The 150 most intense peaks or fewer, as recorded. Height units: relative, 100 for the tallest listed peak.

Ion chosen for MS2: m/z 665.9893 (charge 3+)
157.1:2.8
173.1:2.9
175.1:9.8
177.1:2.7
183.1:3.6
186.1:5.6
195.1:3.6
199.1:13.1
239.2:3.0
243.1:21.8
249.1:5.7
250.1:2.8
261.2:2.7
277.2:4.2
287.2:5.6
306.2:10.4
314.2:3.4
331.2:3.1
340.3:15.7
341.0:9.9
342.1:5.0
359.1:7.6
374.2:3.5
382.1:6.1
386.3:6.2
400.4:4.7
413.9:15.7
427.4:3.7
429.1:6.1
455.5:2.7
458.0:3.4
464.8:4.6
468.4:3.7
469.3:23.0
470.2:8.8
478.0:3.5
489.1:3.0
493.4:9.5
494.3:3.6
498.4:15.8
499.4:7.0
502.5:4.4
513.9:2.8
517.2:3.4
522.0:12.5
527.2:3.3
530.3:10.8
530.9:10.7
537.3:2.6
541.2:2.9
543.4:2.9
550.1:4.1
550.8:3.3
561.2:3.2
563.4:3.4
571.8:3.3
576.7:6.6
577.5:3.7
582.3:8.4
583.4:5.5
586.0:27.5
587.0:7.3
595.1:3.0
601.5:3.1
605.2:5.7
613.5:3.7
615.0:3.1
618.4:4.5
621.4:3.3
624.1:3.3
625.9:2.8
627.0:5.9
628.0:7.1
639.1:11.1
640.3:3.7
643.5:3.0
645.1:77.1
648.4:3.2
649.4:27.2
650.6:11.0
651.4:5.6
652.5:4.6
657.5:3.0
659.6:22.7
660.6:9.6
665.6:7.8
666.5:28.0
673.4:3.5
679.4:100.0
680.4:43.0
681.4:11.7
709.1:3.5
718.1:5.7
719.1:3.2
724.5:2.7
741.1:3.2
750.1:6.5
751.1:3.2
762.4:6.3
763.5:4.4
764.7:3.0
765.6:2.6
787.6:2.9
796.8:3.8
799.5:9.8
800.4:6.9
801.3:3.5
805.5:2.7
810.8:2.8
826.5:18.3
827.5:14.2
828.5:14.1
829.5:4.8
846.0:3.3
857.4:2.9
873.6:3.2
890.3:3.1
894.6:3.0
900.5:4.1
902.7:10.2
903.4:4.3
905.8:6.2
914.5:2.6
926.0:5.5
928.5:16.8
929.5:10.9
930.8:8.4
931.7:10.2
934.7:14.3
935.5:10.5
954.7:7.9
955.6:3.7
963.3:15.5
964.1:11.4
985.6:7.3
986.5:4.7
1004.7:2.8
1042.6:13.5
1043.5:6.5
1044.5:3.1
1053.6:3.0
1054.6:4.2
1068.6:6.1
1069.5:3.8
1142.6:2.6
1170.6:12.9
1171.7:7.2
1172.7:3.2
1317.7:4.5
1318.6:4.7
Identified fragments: 175.1 y1 +R, 306.2 y2 +M, 469.3 y3 +Y, 582.3 y4 +L, 679.4 y5 +P, 340.3 y5 2+, 826.5 y6 +M(ox), 413.9 y6 2+, 1068.6 y9 +GGQ, 934.7 y17 2+, 963.3 y18 2+ +G, 186.1 b3 +AGG, 243.1 b4 +G, 498.4 b6 +VR, 799.5 b9 +PGF, 928.5 b10 +E, 985.6 b11 +G, 493.4 b11 2+, 1042.6 b12 +G, 522.0 b12 2+, 1170.6 b13 +Q, 586.0 b13 2+, 1317.7 b14 +M(ox), 659.6 b14 2+, 470.2 y3 isotope, 499.4 b6 isotope, 680.4 y5 isotope, 929.5 b10 isotope, 986.5 b11 isotope, 1043.5 b12 isotope, 1069.5 y9 isotope, 1171.7 b13 isotope, 1318.6 b14 isotope
What it could be:
* AGGGVRPGFEGGQM(ox)PLYMR | 99%
PTMs: oxidation on M14 | Chemical formula: C86H134N26O25S2 | Intensity explained: 42% | Cleavages seen: 15 of 18 | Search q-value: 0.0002 | From protein: Large ribosomal subunit protein uL15 (rplO, B8I7Z8) | Neutral mass: 1994.946 Da

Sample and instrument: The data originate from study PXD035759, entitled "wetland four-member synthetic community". Recorded for this sample: organism: Ruminiclostridium cellulolyticum + Desulfovibrio vulgaris + Methanospirillum hungatei + Methanosaeta concilii; strain: H10 + Hildenborough + JF-1 + GP6; material: cells (quad-culture cell pellet); medium: modified VM medium with 10 g/L cellulose. Digestion: trypsin. Instrument used: LTQ Orbitrap Elite. Fragmentation used: HCD. Low-resolution MS/MS; allow 0.5 m/z on fragment masses.